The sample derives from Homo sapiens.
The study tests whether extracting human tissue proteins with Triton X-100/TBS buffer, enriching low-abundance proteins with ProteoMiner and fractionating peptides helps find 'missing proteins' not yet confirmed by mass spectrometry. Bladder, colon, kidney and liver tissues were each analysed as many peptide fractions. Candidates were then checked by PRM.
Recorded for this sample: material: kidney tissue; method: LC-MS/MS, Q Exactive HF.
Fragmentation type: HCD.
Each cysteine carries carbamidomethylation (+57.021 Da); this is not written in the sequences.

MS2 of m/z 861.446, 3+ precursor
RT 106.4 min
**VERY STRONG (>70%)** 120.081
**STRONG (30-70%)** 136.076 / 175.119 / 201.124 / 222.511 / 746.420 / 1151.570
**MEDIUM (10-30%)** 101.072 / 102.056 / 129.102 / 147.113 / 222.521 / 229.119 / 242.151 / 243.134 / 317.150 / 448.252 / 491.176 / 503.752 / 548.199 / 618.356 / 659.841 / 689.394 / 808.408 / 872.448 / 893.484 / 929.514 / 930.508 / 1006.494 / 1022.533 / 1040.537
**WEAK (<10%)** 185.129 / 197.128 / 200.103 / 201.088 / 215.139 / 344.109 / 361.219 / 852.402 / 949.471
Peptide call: SSHPEVIQAGLQALEEFGAGLSSVR
Chance of being right: 99%
Calculated monoisotopic mass: 2581.3136 Da | Matched intensity: 67% | Bonds covered: 12 of 24 | Protein: 2-amino-3-ketobutyrate coenzyme A ligase, mitochondrial (GCAT, O75600) | Precursor neutral mass: 2581.316 Da | Order taken from the database: S1-A9, L11-A13, G20-L21, S23-V24
Peak identities:
- 101.072: immonium Q
- 102.056: immonium E
- 120.081: immonium F
- 175.119: y1
- 185.129: internal-AL
- 200.103: internal-QA
- 201.124: internal-LS
- 215.139: internal-LE-CO
- 229.119: internal-EV
- 242.151: internal-IQ
- 243.134: internal-LE
- 361.219: y3
- 448.252: y4
- 503.752: b10^2
- 618.356: y6
- 659.841: b13^2
- 689.394: y7
- 746.420: y8
- 893.484: y9
- 949.471: b9
- 1006.494: b10
- 1022.533: y10
- 1151.570: y11